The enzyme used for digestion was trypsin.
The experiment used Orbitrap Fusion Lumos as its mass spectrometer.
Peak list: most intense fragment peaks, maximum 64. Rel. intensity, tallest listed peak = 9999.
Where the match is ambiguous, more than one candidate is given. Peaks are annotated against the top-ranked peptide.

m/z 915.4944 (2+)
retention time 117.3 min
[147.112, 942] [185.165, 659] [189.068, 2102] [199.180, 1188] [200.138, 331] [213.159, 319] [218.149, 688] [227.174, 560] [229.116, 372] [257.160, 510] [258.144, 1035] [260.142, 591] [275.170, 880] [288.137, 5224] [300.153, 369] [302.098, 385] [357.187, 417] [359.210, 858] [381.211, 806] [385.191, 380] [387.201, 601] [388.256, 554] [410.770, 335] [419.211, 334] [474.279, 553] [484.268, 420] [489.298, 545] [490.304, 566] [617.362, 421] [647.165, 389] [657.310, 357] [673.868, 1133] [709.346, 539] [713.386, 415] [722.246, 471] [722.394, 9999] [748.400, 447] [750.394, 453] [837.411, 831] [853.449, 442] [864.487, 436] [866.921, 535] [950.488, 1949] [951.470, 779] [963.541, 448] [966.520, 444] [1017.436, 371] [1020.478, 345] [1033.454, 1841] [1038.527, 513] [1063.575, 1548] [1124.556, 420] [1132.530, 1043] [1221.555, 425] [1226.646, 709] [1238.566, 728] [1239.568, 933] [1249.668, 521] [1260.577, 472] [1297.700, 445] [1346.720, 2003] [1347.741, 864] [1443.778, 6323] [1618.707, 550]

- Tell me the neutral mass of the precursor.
  Taking the proton mass 1.00728 off the m/z and then multiplying by 2 gives 1828.974 Da.

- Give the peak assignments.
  {"y1 +K": 147.112, "y2 +A": 218.149, "y3 +Y": 381.211, "y7": 864.487, "y8 +V": 963.541, "y11 +GTQ": 1249.668, "y12 +P": 1346.720, "y12^2": 673.868, "y13 +P": 1443.778, "y13^2": 722.394, "b2 +MG": 189.068, "b3 +V": 288.137, "b4 +V": 387.201, "b10": 966.520, "y2-18": 200.138, "y13-18^2": 713.386, "a3": 260.142, "a4": 359.210, "int(VE)": 229.116}

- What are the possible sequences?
  MGVVPPGTQVEQLLYAK (0.99)
Probably co-isolated: LLEDGEDFNLGDALDSSNSMQTIQK [z=3] - b2 227.174, y2 275.170, y3 388.256, y4 489.298, y5 617.362, b6 657.310, y6 748.400, y11 1238.566